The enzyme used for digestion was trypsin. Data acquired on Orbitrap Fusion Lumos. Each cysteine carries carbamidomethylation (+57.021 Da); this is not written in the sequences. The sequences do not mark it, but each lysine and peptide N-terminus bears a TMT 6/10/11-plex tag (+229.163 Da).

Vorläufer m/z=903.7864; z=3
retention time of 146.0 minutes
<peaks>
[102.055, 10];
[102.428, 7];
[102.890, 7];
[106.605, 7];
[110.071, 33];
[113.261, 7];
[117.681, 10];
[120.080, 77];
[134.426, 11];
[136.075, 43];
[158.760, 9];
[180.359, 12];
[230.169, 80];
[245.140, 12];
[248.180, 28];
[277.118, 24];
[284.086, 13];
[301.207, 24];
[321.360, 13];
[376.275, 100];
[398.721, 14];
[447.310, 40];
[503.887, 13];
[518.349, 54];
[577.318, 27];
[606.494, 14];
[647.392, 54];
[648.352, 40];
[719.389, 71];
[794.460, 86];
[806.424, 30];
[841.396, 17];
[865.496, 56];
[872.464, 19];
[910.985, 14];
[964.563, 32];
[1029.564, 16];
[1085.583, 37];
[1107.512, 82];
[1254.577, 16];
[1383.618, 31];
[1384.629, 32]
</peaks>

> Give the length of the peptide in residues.
21 amino acid residues.

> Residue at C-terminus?
K (lysine).

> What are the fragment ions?
E immonium: 102.055
F immonium: 120.080
Y immonium: 136.075
cleaved tag: 230.169
internal-FE: 277.118
b1: 301.207
y1: 376.275
y2: 447.310
y3: 518.349
b3: 577.318
y4: 647.392
b4: 648.352
b5: 719.389
y5: 794.460
b6: 806.424
y6: 865.496
y8: 1085.583
b9: 1107.512
b10: 1254.577
b11: 1383.618
b11 iso1: 1384.629

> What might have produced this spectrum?
AFEAASEGDFELQGYAFEAAK
Confidence: 99%

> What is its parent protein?
CN hydrolase domain-containing protein (UPB1, A0ABI8A9B9), residues 43 to 63.

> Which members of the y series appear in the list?
y1, y2, y3, y4, y5, y6 and y8.